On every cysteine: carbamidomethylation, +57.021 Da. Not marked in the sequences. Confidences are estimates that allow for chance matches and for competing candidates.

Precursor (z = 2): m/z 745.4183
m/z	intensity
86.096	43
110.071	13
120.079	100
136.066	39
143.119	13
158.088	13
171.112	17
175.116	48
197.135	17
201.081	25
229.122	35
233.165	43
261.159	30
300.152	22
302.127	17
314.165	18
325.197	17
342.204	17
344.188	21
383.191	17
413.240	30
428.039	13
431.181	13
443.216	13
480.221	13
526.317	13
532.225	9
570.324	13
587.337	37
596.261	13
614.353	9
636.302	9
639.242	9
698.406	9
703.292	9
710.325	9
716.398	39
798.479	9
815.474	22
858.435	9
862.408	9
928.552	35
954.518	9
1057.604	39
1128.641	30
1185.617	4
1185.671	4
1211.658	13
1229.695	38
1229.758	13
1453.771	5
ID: FLTAEIVEAILDR
Match confidence: 0.99
Explained intensity: 64%
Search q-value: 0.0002
Neutral mass: 1488.822 Da
Order not shown by the fragments: F1-L2, A9-D12
Ions assigned:
120.079  immonium F
175.116  y_1
233.165  a_2
86.096  immonium L/I
1057.604  y_9
716.398  y_6
1229.695  y_11
587.337  y_5
229.122  int VE
928.552  y_8
1128.641  y_10
261.159  b_2
413.240  int AEIV
300.152  int VEA
815.474  y_7
344.188  b_3-H2O
342.204  int EIV
158.088  y_1-NH3
570.324  y_5-NH3
1211.658  y_11-H2O
698.406  y_6-H2O

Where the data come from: Phosphopeptide enrichment by HAMMOC (hydroxy acid-modified metal oxide chromatography) followed by LC-MS/MS; some runs analyse a precipitate fraction. The peptides come from proteins digested with trypsin.